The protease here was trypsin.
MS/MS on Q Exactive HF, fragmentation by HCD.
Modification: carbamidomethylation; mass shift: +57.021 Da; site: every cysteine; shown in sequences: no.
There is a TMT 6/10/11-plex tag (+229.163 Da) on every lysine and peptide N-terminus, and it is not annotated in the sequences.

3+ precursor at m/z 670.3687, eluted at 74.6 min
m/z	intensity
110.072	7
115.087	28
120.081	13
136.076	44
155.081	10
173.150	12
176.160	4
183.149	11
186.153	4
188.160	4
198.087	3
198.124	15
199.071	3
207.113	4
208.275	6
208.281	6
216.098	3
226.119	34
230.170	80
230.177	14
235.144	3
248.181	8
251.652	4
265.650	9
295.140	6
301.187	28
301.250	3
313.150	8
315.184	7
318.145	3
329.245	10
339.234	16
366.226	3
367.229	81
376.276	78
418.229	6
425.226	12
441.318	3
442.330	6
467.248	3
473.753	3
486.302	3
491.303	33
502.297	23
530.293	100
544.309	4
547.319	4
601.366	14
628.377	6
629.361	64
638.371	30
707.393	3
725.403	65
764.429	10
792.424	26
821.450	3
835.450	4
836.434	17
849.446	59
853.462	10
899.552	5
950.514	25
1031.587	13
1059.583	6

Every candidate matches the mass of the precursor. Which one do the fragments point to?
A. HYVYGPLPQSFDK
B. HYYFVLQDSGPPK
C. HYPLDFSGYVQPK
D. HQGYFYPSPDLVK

A

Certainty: very high
Fragment annotation: {"376.276": "y1", "491.303": "y2", "638.371": "y3", "725.403": "y4", "853.462": "y5", "950.514": "y6", "367.229": "b1", "530.293": "b2", "265.650": "b2^2+", "629.361": "b3", "315.184": "b3^2+", "792.424": "b4", "849.446": "b5", "425.226": "b5^2+", "473.753": "b6^2+", "1059.583": "b7", "707.393": "y4-H2O", "835.450": "y5-H2O", "836.434": "y5-NH3", "418.229": "y5-H2O^2+", "467.248": "y6-NH3^2+", "339.234": "a1", "502.297": "a2", "601.366": "a3", "764.429": "a4", "821.450": "a5", "1031.587": "a7", "155.081": "int(GP)", "198.087": "int(QS-H2O)", "198.124": "int(PQ-CO)", "216.098": "int(QS)", "226.119": "int(PQ)", "295.140": "int(PQS-H2O)", "313.150": "int(PQS)", "318.145": "int(YGP)", "110.072": "immonium H", "120.081": "immonium F", "136.076": "immonium Y", "230.170": "tag ion"}